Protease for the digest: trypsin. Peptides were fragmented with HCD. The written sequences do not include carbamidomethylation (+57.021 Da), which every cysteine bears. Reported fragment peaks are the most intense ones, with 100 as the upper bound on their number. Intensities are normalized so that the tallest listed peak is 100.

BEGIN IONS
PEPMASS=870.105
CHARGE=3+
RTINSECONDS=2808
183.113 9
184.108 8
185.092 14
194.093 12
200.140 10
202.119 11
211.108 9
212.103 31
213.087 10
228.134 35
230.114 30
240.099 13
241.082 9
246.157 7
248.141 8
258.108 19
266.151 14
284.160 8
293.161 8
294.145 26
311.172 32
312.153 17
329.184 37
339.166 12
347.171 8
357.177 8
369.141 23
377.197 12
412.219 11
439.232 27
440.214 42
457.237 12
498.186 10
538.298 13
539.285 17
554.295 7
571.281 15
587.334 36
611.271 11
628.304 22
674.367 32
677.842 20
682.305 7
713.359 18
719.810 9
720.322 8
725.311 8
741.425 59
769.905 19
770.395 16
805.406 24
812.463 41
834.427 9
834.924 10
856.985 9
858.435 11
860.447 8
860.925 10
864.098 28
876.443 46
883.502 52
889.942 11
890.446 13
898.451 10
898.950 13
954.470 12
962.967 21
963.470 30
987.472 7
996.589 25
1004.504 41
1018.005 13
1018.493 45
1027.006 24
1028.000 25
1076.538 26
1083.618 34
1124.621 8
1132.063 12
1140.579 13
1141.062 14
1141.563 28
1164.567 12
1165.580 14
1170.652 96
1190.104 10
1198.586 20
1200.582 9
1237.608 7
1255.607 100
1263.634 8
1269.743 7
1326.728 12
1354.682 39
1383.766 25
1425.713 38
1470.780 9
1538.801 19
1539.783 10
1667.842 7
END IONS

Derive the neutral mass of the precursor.
First m/z − 1.00728, then × 3: 2607.293 Da.

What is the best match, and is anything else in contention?
#1 QTVQVQEQELAVGGHQAMSPIMAR - 0.99

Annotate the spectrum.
{"185.092": "int. SP", "200.140": "int. VQ-CO", "202.119": "a2", "212.103": "b2-H2O", "213.087": "b2-NH3", "228.134": "int. VQ", "230.114": "b2", "240.099": "int. QE-H2O", "246.157": "y2", "258.108": "int. QE", "311.172": "b3-H2O", "312.153": "b3-NH3", "329.184": "b3", "339.166": "int. VQE-H2O", "357.177": "int. VQE", "377.197": "y3", "439.232": "b4-H2O", "440.214": "b4-NH3", "457.237": "b4", "538.298": "b5-H2O", "539.285": "b5-NH3", "571.281": "y10++", "587.334": "y5", "628.304": "y12++", "674.367": "y6", "677.842": "y13++", "713.359": "y14++", "769.905": "y15++", "805.406": "y7", "834.427": "y16++", "834.924": "y16++ 13C", "858.435": "y8-H2O", "864.098": "precursor-H2O+++", "876.443": "y8", "889.942": "y17-NH3++", "890.446": "y17-NH3++ 13C", "898.451": "y17++", "898.950": "y17++ 13C", "954.470": "y18-NH3++", "962.967": "y18++", "963.470": "y18++ 13C", "987.472": "y9-NH3", "1004.504": "y9", "1018.005": "y19-H2O++", "1018.493": "y19-NH3++", "1027.006": "y19++", "1076.538": "y20++", "1132.063": "y21-NH3++", "1140.579": "y21++", "1141.563": "y10", "1165.580": "b10-H2O", "1190.104": "y22++", "1198.586": "y11", "1237.608": "b11-NH3", "1255.607": "y12", "1354.682": "y13", "1425.713": "y14", "1538.801": "y15", "1667.842": "y16"}

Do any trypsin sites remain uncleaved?
Count: 0.

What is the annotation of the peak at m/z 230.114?
m/z 230.114 represents b2, namely the first 2 residues (QT), charge 1+.